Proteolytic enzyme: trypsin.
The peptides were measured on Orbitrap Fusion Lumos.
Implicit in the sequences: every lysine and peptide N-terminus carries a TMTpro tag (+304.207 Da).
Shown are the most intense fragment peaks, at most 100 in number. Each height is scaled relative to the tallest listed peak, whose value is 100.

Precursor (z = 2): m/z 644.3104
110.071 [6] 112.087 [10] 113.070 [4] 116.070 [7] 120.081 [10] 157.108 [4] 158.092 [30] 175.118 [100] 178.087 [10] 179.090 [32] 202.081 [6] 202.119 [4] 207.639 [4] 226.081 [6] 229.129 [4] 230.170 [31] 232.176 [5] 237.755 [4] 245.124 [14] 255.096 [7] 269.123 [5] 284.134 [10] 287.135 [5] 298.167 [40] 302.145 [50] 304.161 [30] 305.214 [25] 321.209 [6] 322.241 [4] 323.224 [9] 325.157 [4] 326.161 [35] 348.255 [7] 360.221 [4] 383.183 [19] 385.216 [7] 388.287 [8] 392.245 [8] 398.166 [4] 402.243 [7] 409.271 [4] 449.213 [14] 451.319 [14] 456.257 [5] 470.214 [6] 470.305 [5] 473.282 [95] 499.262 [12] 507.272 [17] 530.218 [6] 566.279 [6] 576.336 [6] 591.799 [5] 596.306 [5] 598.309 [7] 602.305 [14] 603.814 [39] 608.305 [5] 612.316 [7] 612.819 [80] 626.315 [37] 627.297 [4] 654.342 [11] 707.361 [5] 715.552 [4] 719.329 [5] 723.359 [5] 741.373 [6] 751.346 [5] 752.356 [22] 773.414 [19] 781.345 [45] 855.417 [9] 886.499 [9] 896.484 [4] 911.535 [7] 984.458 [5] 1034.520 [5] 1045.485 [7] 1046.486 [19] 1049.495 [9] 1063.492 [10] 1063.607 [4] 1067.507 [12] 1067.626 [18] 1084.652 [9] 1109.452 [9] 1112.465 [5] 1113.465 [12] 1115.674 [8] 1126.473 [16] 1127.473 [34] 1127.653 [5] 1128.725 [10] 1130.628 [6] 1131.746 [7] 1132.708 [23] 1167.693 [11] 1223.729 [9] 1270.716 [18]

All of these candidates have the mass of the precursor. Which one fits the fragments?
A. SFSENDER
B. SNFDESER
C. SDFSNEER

Option C, SDFSNEER.

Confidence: 99%
Fragment annotation:
112.087	immonium R-NH3
120.081	immonium F
157.108	y1-H2O
158.092	y1-NH3
175.118	y1
287.135	y2-NH3
304.161	y2
305.214	cleaved tag
392.245	b1
507.272	b2
530.218	y4-NH3
654.342	b3
723.359	b4-H2O
741.373	b4
781.345	y6
855.417	b5
984.458	b6